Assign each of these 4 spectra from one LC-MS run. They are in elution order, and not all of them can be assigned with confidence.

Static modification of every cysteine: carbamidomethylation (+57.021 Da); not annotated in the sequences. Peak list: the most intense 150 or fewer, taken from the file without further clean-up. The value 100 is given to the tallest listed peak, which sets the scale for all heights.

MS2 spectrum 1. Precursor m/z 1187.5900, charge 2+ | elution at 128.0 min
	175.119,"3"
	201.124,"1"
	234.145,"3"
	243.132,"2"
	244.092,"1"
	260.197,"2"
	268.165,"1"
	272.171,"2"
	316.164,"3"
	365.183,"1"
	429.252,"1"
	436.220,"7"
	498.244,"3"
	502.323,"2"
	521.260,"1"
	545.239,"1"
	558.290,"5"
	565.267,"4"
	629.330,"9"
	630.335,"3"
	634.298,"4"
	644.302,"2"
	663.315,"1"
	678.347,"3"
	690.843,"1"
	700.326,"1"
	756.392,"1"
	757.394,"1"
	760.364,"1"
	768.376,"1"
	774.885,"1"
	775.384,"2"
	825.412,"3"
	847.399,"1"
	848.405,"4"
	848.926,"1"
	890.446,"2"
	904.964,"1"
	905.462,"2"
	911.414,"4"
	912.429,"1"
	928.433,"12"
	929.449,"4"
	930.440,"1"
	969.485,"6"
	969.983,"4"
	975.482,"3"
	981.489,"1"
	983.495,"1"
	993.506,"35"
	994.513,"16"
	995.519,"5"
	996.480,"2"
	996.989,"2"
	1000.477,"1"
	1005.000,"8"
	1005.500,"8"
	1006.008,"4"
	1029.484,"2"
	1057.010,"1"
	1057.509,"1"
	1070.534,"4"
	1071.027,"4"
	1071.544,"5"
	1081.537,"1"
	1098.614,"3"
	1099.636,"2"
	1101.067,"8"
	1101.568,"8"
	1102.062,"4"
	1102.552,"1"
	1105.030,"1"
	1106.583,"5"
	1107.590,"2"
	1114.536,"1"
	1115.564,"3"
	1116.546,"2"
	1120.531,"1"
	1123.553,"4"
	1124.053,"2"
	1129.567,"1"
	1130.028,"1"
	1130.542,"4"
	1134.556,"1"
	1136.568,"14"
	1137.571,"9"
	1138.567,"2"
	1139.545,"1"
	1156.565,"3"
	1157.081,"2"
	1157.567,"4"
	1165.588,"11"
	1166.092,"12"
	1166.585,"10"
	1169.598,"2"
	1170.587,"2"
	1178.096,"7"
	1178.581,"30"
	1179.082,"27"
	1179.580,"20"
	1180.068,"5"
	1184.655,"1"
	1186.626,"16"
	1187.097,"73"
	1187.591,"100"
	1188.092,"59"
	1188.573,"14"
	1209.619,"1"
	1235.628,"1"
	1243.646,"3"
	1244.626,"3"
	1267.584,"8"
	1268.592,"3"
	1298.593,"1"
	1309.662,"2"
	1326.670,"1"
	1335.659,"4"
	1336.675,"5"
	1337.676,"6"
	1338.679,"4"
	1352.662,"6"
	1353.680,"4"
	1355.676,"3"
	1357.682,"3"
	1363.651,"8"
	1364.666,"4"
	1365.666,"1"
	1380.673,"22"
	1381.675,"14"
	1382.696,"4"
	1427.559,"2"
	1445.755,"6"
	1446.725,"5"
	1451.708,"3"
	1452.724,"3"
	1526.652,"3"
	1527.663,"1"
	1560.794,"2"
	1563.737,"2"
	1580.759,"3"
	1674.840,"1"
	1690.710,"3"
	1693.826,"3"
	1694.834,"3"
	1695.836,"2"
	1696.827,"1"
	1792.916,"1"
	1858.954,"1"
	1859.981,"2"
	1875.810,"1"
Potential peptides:
1. GTSTSFVLEDTVPMENYLELK selected as M+1 [0.80]
Annotation:
  260.197 y2
  502.323 y4
  775.384 b8-H2O
  890.446 y7-H2O
  1005.000 y17-H2O²⁺
  1005.500 y17-H2O²⁺+i
  1006.008 y17-H2O²⁺+2i
  1120.531 b11-H2O
  1136.568 y9
  1137.571 y9+i
  1138.567 y9+2i
  1178.096 p-H2O²⁺
  1178.581 p-NH3²⁺
  1179.082 p-NH3²⁺+i
  1179.580 p-NH3²⁺+2i
  1235.628 y10
  1336.675 y11
  1337.676 y11+i
  1338.679 y11+2i
  1451.708 y12
  1563.737 y13-NH3
  1580.759 y13
  1693.826 y14
  1694.834 y14+i
  1695.836 y14+2i
  1696.827 y14+3i
  1792.916 y15

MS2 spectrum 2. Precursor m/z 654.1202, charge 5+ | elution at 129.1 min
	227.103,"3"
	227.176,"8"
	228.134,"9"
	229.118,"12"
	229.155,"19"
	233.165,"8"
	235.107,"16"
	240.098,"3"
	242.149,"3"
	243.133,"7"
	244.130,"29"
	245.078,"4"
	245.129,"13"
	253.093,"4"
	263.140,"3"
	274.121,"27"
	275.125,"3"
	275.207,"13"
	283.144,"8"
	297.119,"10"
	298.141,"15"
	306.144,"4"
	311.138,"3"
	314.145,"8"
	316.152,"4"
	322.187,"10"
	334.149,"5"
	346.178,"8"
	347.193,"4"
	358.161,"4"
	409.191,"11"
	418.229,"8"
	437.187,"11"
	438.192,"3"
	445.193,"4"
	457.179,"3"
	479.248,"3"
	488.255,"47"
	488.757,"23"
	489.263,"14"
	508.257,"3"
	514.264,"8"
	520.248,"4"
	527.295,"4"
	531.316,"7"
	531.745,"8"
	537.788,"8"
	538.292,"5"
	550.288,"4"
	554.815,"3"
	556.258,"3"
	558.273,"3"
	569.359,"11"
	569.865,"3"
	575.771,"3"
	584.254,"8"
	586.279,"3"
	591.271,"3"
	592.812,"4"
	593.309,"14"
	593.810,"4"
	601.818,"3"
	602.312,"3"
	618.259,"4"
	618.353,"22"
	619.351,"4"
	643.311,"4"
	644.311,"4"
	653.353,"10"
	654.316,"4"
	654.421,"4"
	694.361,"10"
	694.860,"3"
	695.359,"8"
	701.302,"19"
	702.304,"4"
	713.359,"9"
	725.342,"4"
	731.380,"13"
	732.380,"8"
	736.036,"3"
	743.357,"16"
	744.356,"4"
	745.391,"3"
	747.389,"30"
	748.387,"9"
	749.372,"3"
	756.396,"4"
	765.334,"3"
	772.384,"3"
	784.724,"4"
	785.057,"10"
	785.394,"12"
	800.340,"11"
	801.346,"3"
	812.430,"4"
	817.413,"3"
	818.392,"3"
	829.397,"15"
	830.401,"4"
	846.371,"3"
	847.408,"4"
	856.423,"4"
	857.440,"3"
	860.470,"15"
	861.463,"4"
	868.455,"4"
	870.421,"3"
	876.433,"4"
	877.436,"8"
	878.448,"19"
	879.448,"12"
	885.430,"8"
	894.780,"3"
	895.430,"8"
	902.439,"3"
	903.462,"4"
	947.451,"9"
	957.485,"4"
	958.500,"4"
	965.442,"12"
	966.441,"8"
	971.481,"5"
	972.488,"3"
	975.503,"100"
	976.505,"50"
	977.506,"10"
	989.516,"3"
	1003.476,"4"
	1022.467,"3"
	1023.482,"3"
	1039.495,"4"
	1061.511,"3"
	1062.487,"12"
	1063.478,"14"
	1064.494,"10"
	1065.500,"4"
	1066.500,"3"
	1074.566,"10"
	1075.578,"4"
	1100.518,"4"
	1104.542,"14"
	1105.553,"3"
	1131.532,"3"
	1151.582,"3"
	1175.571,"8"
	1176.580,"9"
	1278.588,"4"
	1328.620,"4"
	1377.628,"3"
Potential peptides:
1. MAAYFTDIFFDHAFSLGQQVPFGFHDKK selected as M+2 [0.90]
Annotation:
  274.121 b3
  275.125 b3+i
  275.207 y2
  306.144 internal AAY
  314.145 internal GQQ
  409.191 a4
  437.187 b4
  438.192 b4+i
  457.179 internal GFHD
  479.248 y8-H2O²⁺
  488.255 y8²⁺
  488.757 y8²⁺+i
  489.263 y8²⁺+2i
  527.295 y4
  537.788 y9²⁺
  538.292 y9²⁺+i
  556.258 a5
  584.254 b5
  586.279 internal PFGFH
  592.812 y10-H2O²⁺
  593.309 y10-NH3²⁺
  593.810 y10-NH3²⁺+i
  601.818 y10²⁺
  694.361 y12²⁺
  694.860 y12²⁺+i
  695.359 y12²⁺+2i
  701.302 internal PFGFHD
  702.304 internal PFGFHD+i
  731.380 y6
  732.380 y6+i
  784.724 y20³⁺
  785.057 y20³⁺+i
  785.394 y20³⁺+2i
  800.340 b7
  801.346 b7+i
  878.448 y7
  879.448 y7+i
  903.462 y16²⁺
  957.485 y8-H2O
  975.503 y8
  976.505 y8+i
  977.506 y8+2i
  1074.566 y9
  1075.578 y9+i
  1176.580 y20²⁺

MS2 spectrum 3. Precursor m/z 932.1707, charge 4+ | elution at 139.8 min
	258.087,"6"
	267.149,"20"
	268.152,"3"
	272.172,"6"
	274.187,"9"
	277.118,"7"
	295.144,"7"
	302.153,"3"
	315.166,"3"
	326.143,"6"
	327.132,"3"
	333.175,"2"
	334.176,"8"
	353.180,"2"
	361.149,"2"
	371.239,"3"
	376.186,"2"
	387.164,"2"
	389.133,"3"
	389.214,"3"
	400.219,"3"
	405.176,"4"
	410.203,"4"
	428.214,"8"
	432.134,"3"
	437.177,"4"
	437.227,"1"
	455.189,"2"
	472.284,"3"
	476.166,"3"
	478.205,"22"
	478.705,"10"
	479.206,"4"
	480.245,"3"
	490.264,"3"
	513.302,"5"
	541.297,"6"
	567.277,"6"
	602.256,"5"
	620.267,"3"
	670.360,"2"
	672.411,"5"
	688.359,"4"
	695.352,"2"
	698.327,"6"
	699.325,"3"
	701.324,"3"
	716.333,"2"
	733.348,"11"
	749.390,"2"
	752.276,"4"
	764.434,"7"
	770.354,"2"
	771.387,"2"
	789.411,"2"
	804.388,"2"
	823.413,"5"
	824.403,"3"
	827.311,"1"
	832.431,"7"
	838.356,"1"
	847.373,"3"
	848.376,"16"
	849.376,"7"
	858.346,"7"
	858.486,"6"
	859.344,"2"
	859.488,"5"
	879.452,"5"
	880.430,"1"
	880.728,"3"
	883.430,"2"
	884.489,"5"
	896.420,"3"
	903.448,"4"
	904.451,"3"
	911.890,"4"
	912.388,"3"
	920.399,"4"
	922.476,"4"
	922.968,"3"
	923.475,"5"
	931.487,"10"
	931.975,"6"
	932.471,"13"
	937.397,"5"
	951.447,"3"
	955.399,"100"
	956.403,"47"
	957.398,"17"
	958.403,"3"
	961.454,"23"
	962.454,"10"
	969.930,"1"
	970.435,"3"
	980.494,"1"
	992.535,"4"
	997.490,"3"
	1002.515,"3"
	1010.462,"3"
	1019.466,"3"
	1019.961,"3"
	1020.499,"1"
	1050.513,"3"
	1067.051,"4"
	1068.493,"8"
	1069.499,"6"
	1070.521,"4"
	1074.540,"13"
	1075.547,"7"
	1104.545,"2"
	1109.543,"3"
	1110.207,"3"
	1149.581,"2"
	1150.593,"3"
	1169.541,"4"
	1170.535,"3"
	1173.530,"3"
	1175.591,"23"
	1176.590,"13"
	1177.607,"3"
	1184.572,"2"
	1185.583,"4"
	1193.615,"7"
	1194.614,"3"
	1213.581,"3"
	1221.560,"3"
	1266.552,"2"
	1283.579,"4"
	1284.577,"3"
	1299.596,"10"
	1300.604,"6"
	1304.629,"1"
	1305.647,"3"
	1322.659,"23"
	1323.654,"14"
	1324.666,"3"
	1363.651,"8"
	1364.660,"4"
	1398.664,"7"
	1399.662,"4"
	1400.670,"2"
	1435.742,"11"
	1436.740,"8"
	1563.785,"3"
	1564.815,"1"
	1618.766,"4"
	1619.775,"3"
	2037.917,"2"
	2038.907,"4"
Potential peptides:
1. FFSDNDYFGLDKENFVVFEQNTIPCMSFEGK selected as M+1 [0.85]
Annotation:
  267.149 a2
  268.152 a2+i
  295.144 b2
  315.166 y3-H2O
  333.175 y3
  376.186 internal VFE
  387.164 internal FEQ-H2O
  389.133 internal PCM
  405.176 internal FEQ
  432.134 internal SDND
  476.166 internal PCMS
  478.205 y8²⁺
  478.705 y8²⁺+i
  479.206 y8²⁺+2i
  480.245 y4
  567.277 y5
  698.327 y6
  699.325 y6+i
  752.276 internal PCMSFE
  838.356 b14-NH3²⁺
  858.346 y7
  859.344 y7+i
  911.890 b15-NH3²⁺
  912.388 b15-NH3²⁺+i
  920.399 b15²⁺
  937.397 y8-H2O
  955.399 y8
  956.403 y8+i
  957.398 y8+2i
  958.403 y8+3i
  969.930 b16²⁺
  970.435 b16²⁺+i
  1010.462 b17-H2O²⁺
  1019.466 b17²⁺
  1019.961 b17²⁺+i
  1068.493 y9
  1069.499 y9+i
  1169.541 y10
  1170.535 y10+i
  1221.560 b20²⁺
  1266.552 y11-NH3
  1283.579 y11
  1284.577 y11+i
  2037.917 b17
  2038.907 b17+i

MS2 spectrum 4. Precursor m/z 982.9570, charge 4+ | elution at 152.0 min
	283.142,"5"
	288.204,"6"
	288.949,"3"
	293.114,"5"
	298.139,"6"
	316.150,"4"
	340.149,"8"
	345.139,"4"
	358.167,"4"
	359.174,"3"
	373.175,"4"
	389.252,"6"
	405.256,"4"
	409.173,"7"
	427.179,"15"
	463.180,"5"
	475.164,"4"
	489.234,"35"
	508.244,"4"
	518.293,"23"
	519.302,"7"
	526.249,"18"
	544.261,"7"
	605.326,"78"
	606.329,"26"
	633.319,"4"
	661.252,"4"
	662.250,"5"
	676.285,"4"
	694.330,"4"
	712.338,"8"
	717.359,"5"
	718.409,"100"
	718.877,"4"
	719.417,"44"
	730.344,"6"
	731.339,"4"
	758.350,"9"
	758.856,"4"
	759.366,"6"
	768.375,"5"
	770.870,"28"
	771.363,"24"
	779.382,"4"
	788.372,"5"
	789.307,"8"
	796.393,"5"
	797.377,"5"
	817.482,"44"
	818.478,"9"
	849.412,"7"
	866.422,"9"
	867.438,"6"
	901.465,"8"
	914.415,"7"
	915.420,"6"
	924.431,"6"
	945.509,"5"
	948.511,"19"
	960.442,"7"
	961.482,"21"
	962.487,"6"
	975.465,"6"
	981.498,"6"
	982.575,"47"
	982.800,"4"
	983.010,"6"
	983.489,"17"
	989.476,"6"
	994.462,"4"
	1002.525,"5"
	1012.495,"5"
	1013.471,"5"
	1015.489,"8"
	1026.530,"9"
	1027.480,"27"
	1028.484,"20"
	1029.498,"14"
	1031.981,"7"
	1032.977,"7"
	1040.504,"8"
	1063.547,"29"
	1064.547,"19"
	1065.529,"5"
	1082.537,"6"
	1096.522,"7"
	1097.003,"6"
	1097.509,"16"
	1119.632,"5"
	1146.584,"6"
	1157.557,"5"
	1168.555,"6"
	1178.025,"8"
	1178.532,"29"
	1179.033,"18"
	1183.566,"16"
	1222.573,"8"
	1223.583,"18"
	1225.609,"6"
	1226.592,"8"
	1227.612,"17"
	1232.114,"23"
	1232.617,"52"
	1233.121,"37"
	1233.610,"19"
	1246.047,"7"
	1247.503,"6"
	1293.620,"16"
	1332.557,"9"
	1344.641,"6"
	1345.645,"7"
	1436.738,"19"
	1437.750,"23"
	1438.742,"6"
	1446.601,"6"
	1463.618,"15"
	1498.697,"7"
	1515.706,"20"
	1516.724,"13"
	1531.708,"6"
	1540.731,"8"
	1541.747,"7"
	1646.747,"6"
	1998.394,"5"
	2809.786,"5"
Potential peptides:
1. EIDSVWTEEDEMPSYDTVHNLPYLDMVISETLR selected as M+2 [0.70]
2. EIDSVWTEEDEMPSYDTVHN[+0.9840]LPYLDMVISETLR selected as M+1 [0.20]
The extra dalton could be deamidation or an isotope peak.
Annotation, taking the likeliest candidate:
  288.204 y2
  298.139 internal IDS-H2O
  316.150 internal IDS
  340.149 b3-H2O
  358.167 b3
  389.252 y3
  427.179 b4-H2O
  463.180 internal PSYD
  475.164 internal TEED
  489.234 internal PYLD
  518.293 y4
  519.302 y4+i
  526.249 b5-H2O
  544.261 b5
  605.326 y5
  606.329 y5+i
  712.338 b6-H2O
  718.409 y6
  718.877 y12²⁺
  719.417 y6+i
  730.344 b6
  817.482 y7
  948.511 y8
  960.442 b8
  1063.547 y9
  1064.547 y9+i
  1223.583 y21-NH3²⁺
  1232.114 y21²⁺
  1232.617 y21²⁺+i
  1233.121 y21²⁺+2i
  1246.047 b21²⁺
  1436.738 y12
  1437.750 y12+i
  1438.742 y12+2i

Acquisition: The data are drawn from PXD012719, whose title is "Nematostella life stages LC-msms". Sample origin: Nematostella vectensis. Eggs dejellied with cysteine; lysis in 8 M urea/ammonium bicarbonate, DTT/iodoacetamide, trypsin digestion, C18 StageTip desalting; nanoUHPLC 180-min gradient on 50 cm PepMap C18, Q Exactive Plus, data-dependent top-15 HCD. The protease here was trypsin. The technique used to fragment the peptides was HCD.